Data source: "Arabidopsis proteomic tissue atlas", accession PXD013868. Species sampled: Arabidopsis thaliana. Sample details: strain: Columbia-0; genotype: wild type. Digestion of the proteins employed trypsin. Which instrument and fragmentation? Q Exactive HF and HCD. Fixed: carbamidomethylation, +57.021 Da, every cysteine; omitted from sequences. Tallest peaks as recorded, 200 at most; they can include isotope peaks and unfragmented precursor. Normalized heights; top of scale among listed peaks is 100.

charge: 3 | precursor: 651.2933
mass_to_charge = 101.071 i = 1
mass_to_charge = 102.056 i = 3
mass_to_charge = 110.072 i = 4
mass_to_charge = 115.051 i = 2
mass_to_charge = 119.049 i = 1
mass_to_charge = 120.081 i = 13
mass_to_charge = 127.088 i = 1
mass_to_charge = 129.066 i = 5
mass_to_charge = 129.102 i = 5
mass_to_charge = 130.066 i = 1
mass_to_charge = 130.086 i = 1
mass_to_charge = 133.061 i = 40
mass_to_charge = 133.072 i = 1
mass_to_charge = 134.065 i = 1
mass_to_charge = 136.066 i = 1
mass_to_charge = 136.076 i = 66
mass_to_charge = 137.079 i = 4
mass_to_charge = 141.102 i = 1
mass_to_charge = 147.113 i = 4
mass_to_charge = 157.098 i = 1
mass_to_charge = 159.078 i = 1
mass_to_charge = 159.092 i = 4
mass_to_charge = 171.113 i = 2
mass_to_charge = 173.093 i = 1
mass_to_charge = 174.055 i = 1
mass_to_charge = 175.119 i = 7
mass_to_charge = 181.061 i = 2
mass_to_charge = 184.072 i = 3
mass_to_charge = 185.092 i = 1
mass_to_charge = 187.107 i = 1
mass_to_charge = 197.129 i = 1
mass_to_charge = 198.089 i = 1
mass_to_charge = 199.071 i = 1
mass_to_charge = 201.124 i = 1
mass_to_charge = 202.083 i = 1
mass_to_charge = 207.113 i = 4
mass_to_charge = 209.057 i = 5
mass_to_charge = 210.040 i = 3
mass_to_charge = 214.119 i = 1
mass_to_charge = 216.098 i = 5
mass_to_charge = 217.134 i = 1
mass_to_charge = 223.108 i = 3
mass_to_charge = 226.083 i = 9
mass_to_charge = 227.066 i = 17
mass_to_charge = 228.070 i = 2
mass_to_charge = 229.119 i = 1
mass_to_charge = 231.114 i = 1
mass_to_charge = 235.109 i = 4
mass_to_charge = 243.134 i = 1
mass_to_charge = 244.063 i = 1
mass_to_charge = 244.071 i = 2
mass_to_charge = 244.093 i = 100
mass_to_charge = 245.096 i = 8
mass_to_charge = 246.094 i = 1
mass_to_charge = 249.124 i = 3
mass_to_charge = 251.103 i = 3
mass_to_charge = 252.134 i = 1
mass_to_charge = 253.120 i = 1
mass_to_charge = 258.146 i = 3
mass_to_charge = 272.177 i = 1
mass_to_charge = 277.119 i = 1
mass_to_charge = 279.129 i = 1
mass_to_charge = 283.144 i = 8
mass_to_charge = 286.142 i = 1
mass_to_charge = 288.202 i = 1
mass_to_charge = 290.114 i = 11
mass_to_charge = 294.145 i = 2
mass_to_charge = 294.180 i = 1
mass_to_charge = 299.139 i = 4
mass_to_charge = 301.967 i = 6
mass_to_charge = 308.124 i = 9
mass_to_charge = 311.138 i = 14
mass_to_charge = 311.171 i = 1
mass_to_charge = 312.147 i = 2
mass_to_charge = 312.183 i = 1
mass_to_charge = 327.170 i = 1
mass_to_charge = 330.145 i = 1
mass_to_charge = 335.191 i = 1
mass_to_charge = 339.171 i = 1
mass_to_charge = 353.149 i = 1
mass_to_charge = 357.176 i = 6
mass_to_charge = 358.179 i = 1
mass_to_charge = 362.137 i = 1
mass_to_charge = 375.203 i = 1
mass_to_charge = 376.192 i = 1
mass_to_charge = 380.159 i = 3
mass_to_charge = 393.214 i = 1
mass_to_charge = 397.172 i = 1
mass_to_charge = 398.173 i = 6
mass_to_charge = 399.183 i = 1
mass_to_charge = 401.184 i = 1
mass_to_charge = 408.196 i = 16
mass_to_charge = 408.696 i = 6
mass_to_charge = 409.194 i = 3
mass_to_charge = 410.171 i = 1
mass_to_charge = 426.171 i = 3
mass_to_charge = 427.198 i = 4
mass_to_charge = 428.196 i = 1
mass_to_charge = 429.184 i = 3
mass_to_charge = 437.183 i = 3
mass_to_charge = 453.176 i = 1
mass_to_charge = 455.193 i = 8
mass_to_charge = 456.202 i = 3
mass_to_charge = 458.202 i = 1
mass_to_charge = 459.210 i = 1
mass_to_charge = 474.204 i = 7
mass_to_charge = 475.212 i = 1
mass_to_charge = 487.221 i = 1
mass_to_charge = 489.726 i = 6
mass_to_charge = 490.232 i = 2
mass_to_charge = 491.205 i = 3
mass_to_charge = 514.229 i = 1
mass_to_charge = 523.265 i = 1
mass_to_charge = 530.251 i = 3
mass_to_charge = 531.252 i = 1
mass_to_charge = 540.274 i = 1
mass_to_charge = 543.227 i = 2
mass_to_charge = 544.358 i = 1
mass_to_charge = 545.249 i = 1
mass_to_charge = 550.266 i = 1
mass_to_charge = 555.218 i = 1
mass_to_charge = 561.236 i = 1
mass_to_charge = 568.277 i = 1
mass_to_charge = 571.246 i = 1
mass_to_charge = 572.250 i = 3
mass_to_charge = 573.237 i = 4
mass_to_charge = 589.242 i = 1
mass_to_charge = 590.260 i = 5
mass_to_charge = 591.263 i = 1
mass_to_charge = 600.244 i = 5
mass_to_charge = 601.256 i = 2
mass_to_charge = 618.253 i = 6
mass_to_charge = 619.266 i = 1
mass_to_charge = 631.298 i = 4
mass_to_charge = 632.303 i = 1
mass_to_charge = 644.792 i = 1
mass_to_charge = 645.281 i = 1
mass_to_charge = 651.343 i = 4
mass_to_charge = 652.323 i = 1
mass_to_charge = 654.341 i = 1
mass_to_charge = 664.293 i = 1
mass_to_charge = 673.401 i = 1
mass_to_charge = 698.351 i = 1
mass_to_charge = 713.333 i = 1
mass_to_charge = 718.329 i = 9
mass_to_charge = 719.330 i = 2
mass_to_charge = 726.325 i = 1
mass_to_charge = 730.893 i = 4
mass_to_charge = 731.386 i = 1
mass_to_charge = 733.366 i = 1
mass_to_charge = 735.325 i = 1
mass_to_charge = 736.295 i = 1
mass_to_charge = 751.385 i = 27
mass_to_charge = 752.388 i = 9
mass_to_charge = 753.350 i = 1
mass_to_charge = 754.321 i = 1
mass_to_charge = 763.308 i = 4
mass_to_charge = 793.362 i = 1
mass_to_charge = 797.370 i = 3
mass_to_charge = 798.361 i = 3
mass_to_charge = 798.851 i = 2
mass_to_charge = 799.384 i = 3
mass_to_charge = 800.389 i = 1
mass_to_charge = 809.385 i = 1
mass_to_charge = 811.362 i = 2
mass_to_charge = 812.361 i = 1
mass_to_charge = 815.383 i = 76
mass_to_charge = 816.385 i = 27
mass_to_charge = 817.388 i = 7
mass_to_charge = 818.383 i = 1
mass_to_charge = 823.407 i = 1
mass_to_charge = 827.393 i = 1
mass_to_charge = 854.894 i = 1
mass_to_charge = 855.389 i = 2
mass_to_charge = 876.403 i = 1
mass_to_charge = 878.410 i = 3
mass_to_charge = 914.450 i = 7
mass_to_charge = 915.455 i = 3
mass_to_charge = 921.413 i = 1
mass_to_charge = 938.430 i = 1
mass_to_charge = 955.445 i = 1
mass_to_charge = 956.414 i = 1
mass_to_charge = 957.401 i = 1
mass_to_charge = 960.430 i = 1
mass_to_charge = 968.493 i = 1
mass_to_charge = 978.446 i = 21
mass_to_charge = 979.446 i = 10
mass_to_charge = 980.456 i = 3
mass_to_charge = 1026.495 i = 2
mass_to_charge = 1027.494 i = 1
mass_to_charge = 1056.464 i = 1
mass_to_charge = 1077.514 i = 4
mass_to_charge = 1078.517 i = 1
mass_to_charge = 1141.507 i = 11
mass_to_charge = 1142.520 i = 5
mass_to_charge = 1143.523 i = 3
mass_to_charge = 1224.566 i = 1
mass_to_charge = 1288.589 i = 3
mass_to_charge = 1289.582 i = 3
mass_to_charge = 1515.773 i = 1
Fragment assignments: 101.071 (Imm-Q), 110.072 (Imm-H), 120.081 (Imm-F), 136.076 (Imm-Y), 137.079 (Imm-Y isotope), 157.098 (internal PS-CO), 171.113 (internal IG), 173.093 (internal TA), 175.119 (y1), 185.092 (internal PS), 216.098 (a2), 223.108 (internal SY-CO), 226.083 (b2-H2O), 227.066 (b2-NH3), 228.070 (b2-NH3 isotope), 244.093 (b2), 245.096 (b2 isotope), 251.103 (internal SY), 258.146 (internal IGS), 283.144 (internal YF-CO), 286.142 (internal PST), 290.114 (internal GSY-H2O), 308.124 (internal GSY), 311.138 (internal YF), 357.176 (b3), 358.179 (b3 isotope), 380.159 (internal SYF-H2O), 397.172 (b4-NH3), 398.173 (internal SYF), 408.196 (y7^2), 408.696 (y7^2 isotope), 409.194 (y7^2 2nd isotope), 455.193 (internal GSYF), 459.210 (y3), 474.204 (internal YFY), 489.726 (y8^2), 490.232 (y8^2 isotope), 530.251 (y4), 531.252 (y4 isotope), 561.236 (internal SYFY), 631.298 (y5), 632.303 (y5 isotope), 644.792 (y10^2), 664.293 (b6), 718.329 (y6), 719.330 (y6 isotope), 726.325 (y11^2), 751.385 (y7-CH4SO), 752.388 (y7-CH4SO isotope), 797.370 (y7-H2O), 811.362 (b7), 812.361 (b7 isotope), 815.383 (y7), 816.385 (y7 isotope), 817.388 (y7 2nd isotope), 854.894 (y14^2), 855.389 (y14^2 isotope), 914.450 (y8-CH4SO), 915.455 (y8-CH4SO isotope), 956.414 (b8-H2O), 957.401 (b8-NH3), 960.430 (y8-H2O), 978.446 (y8), 979.446 (y8 isotope), 980.456 (y8 2nd isotope), 1077.514 (y9-CH4SO), 1078.517 (y9-CH4SO isotope), 1141.507 (y9), 1142.520 (y9 isotope), 1143.523 (y9 2nd isotope), 1288.589 (y10), 1289.582 (y10 isotope)
Proposed peptide: DQIGSYFYYPSTAM(+15.99)HR
Chance of being right: 99%
Modifications: oxidation on M14
Molecular formula: C88H122N22O27S
Calculated mass: 1950.8570 Da
Error: +0.5 ppm
Bonds covered: 12 of 15
Taxon: Arabidopsis thaliana